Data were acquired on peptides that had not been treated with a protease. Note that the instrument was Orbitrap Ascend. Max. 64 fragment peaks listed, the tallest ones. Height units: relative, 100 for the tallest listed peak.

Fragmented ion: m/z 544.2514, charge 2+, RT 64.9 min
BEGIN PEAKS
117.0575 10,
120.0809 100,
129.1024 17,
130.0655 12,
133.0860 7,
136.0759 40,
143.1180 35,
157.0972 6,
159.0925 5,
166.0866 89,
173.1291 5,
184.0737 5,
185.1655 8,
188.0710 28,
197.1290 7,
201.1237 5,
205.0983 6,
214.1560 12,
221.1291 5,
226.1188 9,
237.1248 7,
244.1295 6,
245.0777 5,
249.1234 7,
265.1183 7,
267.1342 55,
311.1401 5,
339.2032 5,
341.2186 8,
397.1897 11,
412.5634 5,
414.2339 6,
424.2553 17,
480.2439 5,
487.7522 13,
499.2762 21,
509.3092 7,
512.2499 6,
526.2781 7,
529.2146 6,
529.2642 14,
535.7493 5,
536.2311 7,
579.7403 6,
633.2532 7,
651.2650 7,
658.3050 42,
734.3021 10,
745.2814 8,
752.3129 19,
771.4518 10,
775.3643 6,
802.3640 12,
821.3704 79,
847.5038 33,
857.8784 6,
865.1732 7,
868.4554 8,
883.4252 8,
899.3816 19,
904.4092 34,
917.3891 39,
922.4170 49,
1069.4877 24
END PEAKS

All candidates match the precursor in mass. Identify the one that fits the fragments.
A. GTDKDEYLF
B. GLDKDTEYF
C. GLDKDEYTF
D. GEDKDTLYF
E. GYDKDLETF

Which one? C, GLDKDEYTF. b and y ions matched: 2 for A, 6 for B, 9 for C, 3 for D and 4 for E.

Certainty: near certain
Ion assignments:
120.0809 → imm(F)
136.0759 → imm(Y)
143.1180 → a2
166.0866 → y1
237.1248 → YT-CO internal
244.1295 → DK internal
245.0777 → DE internal
249.1234 → y2-H2O
265.1183 → YT internal
267.1342 → y2
414.2339 → b4
529.2642 → b5
658.3050 → b6
802.3640 → y6
821.3704 → b7
899.3816 → y7-H2O
904.4092 → b8-H2O
917.3891 → y7
922.4170 → b8